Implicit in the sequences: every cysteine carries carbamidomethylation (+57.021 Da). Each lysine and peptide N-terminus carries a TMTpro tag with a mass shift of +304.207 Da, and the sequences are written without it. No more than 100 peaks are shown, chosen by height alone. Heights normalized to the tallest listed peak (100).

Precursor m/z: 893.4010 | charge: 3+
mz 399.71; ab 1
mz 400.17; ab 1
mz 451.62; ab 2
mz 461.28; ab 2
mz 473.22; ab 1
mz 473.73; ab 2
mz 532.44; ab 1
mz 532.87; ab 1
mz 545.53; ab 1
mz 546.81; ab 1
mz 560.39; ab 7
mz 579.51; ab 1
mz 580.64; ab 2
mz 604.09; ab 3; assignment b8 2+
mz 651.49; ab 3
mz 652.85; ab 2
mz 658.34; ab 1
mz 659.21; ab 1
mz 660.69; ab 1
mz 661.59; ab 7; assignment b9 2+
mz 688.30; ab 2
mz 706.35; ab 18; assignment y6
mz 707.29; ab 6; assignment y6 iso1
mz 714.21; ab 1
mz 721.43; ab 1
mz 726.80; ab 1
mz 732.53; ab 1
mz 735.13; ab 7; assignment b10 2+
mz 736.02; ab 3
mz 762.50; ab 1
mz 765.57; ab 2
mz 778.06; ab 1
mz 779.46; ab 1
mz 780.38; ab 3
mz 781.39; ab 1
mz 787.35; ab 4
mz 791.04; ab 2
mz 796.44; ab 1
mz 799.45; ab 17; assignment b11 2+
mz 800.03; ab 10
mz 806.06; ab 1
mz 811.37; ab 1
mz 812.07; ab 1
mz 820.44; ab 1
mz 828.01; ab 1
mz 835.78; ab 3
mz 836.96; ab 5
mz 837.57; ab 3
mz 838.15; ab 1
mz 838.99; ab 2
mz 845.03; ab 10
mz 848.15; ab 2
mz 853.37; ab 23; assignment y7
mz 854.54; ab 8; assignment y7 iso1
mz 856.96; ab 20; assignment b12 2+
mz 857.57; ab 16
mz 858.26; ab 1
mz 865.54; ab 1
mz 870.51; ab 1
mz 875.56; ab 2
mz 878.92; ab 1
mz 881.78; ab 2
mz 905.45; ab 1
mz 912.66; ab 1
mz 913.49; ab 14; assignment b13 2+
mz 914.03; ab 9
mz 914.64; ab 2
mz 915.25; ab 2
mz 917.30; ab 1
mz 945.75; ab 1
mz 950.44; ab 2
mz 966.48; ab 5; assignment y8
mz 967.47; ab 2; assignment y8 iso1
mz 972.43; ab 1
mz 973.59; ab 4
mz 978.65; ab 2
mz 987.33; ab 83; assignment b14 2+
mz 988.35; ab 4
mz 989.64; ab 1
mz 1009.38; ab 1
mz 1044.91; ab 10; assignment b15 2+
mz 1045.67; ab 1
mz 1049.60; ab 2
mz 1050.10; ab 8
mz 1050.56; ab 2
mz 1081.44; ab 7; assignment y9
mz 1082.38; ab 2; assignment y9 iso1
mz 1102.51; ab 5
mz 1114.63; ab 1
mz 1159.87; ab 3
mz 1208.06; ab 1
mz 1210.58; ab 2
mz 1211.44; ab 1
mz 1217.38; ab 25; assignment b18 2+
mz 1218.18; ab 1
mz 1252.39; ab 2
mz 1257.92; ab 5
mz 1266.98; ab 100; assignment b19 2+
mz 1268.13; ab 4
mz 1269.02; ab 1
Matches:
1. AVHADFFNDFEDLFDDDDVQ (near certain)
Modified residues: only the fixed ones | Molecular formula: C114[13C]7H165N25[15N]2O42 | Calculated monoisotopic mass: 2677.1781 Da | Precursor error: +1.1 ppm | Bond coverage: 10 of 19 | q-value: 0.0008 | Protein: COP9 signalosome complex subunit 9 (Cops9, Q3U898) | Position in protein: 38-57 | Taxon: Mus musculus | Precursor neutral mass: 2677.181 Da

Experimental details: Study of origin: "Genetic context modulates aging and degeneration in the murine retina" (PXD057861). Source organism: Mus musculus. Experimental condition: material: retina; mixed conditions: nine mouse strains at 4, 12 and 18 months, both sexes, plus pooled carrier channel. Protein digestion was performed with trypsin. How were the spectra acquired? On Orbitrap Eclipse, using CID. Expect fragment mass errors of up to 0.5 m/z.